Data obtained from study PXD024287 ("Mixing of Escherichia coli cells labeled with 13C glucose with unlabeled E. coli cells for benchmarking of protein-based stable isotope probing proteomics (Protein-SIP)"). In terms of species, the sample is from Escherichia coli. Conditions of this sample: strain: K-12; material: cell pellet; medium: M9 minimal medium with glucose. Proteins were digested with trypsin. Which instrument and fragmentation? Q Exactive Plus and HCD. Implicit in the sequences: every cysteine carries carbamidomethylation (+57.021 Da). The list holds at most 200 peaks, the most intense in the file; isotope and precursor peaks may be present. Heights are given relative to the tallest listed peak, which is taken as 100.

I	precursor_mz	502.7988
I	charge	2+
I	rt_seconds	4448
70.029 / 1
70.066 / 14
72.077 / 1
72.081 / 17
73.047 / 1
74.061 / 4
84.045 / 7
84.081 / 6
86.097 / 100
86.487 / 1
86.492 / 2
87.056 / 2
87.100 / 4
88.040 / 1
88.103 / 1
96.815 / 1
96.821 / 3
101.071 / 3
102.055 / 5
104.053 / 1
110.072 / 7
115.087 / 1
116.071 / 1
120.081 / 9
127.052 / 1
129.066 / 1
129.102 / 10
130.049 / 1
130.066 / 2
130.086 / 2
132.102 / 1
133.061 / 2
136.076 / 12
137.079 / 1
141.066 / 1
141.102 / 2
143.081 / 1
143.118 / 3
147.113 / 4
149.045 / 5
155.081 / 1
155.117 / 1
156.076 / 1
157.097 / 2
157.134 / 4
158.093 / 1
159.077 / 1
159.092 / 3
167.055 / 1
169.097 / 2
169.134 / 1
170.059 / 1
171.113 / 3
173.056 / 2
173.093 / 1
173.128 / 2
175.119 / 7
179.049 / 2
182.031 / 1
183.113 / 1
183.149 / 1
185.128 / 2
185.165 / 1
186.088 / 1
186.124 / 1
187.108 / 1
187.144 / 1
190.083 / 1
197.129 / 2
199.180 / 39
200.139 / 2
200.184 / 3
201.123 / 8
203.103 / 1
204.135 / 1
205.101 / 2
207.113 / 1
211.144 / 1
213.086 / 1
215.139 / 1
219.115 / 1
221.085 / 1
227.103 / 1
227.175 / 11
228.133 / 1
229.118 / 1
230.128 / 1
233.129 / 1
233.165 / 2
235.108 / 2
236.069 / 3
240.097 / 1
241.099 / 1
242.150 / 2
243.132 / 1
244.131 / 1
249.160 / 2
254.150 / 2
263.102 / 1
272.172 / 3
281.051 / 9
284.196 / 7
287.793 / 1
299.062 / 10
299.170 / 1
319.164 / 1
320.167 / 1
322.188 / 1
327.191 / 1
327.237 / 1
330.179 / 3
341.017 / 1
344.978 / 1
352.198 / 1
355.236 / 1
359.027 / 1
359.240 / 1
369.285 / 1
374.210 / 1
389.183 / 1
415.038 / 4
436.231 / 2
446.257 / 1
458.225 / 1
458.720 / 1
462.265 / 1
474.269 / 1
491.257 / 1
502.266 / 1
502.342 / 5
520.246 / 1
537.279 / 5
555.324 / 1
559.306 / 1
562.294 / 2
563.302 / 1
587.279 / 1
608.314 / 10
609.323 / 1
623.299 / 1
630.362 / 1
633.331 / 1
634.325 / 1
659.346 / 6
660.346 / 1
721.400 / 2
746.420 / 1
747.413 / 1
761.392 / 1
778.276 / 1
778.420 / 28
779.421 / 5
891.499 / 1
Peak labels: 175.119 [y1 +R] | 436.231 [y3 +FN] | 537.279 [y4 +T] | 608.314 [y5 +A] | 721.400 [y6 +L] | 778.420 [y7 +G] | 891.499 [y8 +I] | 446.257 [y8++] | 227.175 [b2 +II] | 284.196 [b3 +G] | 158.093 [y1-NH3] | 520.246 [y4-NH3] | 352.198 [y6-H2O++] | 761.392 [y7-NH3] | 199.180 [a2] | 143.118 [IG-CO internal] | 155.081 [AT-H2O internal] | 157.134 [LA-CO internal] | 171.113 [IG internal] | 173.093 [AT internal] | 185.128 [LA internal] | 242.150 [GLA internal] | 355.236 [IGLA internal] | 74.061 [Imm-T] | 86.097 [Imm-L/I] | 87.056 [Imm-N] | 120.081 [Imm-F] | 200.184 [a2 M+1] | 609.323 [y5 M+1] | 779.421 [y7 M+1]
Ranking:
1) IIGLATFNR [0.99]
PTMs: none; Error: +1.6 ppm; Cleavages seen: 7 of 8; Measured neutral mass: 1003.583 Da; Residues the ladder does not order: F7-N8